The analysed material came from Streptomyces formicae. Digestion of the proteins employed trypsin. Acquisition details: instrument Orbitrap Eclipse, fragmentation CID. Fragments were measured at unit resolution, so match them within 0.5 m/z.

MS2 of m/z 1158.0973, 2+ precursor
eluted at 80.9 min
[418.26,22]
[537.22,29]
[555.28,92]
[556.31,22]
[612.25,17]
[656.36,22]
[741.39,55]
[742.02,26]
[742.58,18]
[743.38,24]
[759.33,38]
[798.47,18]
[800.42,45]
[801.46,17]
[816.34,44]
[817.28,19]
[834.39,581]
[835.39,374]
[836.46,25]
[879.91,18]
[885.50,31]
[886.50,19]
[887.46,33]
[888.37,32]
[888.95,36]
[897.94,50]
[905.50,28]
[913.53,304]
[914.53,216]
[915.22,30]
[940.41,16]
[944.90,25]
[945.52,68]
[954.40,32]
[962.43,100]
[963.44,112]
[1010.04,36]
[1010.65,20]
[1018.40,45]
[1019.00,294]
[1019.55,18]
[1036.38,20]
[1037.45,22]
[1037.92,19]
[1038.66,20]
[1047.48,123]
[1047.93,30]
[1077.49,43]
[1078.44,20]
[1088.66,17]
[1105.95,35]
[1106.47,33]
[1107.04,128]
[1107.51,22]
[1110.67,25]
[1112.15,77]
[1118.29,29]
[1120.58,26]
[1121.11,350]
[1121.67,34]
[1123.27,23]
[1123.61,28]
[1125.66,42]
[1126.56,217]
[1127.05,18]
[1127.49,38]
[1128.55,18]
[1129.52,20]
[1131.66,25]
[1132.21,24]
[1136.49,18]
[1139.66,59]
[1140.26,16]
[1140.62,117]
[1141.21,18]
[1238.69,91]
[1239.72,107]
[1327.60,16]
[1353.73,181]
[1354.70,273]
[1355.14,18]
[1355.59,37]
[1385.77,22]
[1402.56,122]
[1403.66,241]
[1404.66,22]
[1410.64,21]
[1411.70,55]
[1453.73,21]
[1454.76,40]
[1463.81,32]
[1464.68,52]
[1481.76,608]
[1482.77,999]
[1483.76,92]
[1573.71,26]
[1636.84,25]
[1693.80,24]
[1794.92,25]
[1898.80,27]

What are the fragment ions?
418.26 (b1), 555.28 (b2), 556.31 (b2 M+1), 656.36 (b3), 743.38 (b4), 800.42 (b5), 801.46 (b5 M+1), 816.34 (y9-H2O), 817.28 (y9-H2O M+1), 834.39 (y9), 835.39 (y9 M+1), 885.50 (a6), 887.46 (y10-H2O), 905.50 (y10), 913.53 (b6), 914.53 (b6 M+1), 962.43 (y11), 1010.65 (b7), 1019.00 (b18 2+), 1047.48 (b19 2+), 1077.49 (y12), 1078.44 (y12 M+1), 1121.67 (b8-H2O), 1139.66 (b8), 1238.69 (b9), 1353.73 (b10), 1402.56 (y15), 1410.64 (b11), 1453.73 (a12), 1463.81 (b12-H2O), 1481.76 (b12)

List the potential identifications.
1. (tmtpro)-IHTSGLPEVDGAPGGTLEGFG, 99%

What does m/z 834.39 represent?
m/z 834.39 represents y9, namely the last 9 residues (PGGTLEGFG), charge 1+.